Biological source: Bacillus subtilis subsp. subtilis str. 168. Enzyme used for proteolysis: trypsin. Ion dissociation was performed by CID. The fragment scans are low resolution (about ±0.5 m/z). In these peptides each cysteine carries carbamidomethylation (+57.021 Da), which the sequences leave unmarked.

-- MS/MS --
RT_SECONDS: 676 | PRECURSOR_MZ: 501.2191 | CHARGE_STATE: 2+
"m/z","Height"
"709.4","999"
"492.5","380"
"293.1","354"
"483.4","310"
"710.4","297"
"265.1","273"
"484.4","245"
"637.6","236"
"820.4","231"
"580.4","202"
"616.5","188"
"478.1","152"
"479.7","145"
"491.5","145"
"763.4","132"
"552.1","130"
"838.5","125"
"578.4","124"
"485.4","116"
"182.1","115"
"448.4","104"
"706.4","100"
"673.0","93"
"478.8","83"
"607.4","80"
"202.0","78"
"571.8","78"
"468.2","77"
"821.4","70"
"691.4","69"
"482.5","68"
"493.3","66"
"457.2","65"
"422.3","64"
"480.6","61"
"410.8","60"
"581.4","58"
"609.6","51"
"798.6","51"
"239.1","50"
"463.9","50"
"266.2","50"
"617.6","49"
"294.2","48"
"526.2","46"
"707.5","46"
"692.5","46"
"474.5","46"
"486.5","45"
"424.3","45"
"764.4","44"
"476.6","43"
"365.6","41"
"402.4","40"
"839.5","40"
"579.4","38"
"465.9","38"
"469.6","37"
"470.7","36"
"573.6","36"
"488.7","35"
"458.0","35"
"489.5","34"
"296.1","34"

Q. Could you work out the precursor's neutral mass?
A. 1000.424 Da = 2 × (m/z − 1.00728).

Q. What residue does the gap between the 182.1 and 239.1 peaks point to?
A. Gap of 57.0 observed, consistent with residue mass 57.0 for glycine (G).

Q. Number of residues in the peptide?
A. Residues: 8.

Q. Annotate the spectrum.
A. 182.1 y1 +Y; 239.1 y2 +G; 424.3 y4 +QG; 580.4 y5 +R; 709.4 y6 +E; 838.5 y7 +E; 293.1 b2 +YE; 422.3 b3 +E; 578.4 b4 +R; 706.4 b5 +Q; 763.4 b6 +G; 820.4 b7 +G; 691.4 y6-H2O; 265.1 a2; 492.5 precursor-H2O++; 579.4 b4 13C; 581.4 y5 13C; 707.5 b5 13C; 710.4 y6 13C; 764.4 b6 13C; 839.5 y7 13C

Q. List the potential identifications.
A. YEERQGGY, probability 99%